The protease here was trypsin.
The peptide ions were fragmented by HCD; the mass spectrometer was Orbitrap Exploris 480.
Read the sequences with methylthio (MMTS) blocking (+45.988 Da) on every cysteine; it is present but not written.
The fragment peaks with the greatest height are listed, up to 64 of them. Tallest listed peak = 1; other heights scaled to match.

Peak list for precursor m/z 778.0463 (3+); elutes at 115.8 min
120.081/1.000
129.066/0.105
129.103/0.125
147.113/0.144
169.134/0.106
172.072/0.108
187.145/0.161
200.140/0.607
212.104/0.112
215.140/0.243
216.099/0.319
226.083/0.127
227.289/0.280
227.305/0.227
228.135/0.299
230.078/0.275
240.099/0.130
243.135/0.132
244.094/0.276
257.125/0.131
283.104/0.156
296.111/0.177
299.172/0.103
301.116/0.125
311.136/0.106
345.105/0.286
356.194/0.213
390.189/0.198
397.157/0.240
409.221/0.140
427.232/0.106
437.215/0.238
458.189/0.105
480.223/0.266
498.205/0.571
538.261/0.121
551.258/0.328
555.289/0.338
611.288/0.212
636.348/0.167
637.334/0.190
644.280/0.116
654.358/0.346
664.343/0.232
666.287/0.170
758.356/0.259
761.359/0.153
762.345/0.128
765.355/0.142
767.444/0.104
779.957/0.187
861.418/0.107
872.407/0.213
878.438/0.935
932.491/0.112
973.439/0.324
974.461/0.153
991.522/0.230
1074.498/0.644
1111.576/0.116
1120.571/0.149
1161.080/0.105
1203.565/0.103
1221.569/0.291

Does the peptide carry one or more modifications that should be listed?
The answer is no.

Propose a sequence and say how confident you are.
NLQQAVLTNEFTTNFITTCK (prob. 98%)

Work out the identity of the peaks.
147.113 (y1) | 296.111 (y2) | 397.157 (y3) | 498.205 (y4) | 611.288 (y5) | 758.356 (y6) | 872.407 (y7) | 1074.498 (y9) | 1221.569 (y10) | 228.135 (b2) | 356.194 (b3) | 555.289 (b5) | 654.358 (b6) | 767.444 (b7) | 1111.576 (b10) | 129.103 (y1-H2O) | 1203.565 (y10-H2O) | 538.261 (b5-NH3) | 636.348 (b6-H2O) | 637.334 (b6-NH3) | 200.140 (a2) | 187.145 (LT-CO internal) | 215.140 (LT internal) | 216.099 (TN internal) | 226.083 (NE-H2O internal) | 244.094 (NE internal) | 257.125 (QQ internal) | 299.172 (QAV internal) | 427.232 (QQAV internal) | 120.081 (imm. F)

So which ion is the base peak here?
The identity of the m/z 120.081 peak is imm. F: the immonium ion of phenylalanine.

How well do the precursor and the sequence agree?
The calculated m/z equals 778.0486; accordingly, the error equals -2.9 ppm.

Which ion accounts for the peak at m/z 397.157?
m/z: 397.157 | Ion: y3 | Description: the last 3 residues (TCK), charge 1+

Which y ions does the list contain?
y1, y2, y3, y4, y5, y6, y7, y9 and y10.